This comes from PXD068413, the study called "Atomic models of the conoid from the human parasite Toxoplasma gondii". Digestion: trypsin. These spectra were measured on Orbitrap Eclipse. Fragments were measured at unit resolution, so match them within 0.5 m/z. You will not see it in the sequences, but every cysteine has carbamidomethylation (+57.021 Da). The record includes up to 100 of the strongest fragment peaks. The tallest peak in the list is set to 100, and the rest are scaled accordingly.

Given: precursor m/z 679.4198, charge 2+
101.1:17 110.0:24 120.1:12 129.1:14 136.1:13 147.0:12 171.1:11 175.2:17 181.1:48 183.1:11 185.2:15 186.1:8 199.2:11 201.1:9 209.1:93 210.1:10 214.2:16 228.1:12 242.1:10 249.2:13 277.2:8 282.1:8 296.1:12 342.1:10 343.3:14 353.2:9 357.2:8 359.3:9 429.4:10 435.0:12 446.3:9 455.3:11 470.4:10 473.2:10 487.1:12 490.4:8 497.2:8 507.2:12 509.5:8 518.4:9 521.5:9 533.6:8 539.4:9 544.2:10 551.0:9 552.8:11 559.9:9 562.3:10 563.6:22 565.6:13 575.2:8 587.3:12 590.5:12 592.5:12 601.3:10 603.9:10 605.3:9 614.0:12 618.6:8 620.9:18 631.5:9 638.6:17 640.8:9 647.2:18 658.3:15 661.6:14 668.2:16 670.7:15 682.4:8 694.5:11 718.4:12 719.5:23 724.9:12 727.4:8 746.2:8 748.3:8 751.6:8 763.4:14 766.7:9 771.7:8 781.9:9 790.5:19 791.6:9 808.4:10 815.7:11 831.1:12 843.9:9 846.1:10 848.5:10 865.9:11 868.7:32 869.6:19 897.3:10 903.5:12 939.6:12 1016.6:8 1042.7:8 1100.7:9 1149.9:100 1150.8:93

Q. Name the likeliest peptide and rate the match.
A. HAPIAPLLVTGLR
How sure: 0.99

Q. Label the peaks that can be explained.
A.
1149.9,y11
209.1,b2
181.1,a2
868.7,y8
869.6,y8+i
175.2,y1
670.7,p-H2O(2+)
658.3,y6
939.6,y9
435.0,y8(2+)
587.3,b6
446.3,y4
771.7,y7
682.4,b7-H2O
490.4,b5